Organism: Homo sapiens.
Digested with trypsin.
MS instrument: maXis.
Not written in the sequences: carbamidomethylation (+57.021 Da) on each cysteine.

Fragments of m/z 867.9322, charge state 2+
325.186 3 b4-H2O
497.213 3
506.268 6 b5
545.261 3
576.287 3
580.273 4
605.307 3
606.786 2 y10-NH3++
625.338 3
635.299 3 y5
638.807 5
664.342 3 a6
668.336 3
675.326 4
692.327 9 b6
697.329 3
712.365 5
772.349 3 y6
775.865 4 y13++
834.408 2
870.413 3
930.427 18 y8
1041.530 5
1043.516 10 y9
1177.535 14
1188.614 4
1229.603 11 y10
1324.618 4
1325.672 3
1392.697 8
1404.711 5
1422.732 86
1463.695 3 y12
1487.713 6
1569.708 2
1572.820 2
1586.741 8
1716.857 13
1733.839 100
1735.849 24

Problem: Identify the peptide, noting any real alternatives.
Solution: ALSAYWIASHTTEER 90%

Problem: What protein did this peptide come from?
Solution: Complement C4-A (C4A, P0C0L4), residues 1311 to 1325 (other genes whose proteins hold it: 1).